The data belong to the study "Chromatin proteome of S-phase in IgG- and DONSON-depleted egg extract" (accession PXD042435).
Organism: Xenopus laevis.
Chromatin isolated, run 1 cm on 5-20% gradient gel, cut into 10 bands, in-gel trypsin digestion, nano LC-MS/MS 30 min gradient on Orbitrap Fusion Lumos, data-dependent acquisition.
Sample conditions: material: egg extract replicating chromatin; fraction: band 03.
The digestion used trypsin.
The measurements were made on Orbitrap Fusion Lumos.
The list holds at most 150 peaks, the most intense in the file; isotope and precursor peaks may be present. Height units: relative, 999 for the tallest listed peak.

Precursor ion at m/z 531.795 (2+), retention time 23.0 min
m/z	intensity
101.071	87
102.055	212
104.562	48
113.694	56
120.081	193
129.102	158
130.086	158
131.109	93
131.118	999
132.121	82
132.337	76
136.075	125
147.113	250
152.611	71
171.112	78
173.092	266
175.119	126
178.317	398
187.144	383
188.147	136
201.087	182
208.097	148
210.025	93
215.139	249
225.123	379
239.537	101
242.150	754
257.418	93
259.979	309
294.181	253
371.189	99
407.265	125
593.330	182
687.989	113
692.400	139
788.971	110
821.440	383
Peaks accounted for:
y1 147.11
y2 294.18
y3 407.27
y5 593.33
y6 692.40
y7 821.44
b2 242.15
b3 371.19
y1-H2O 129.10
y1-NH3 130.09
b2-NH3 225.12
imm(Q) 101.07
imm(E) 102.06
imm(F) 120.08
Rank 1: LQEVADLFK - 0.99
Modified residues: none
Molecular formula: C49H79N11O15
Matched intensity: 44%
Bond coverage: 6 of 8
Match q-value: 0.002
Observed mass: 1061.575 Da
Stretches of unproven order: L1-Q2, A5-D6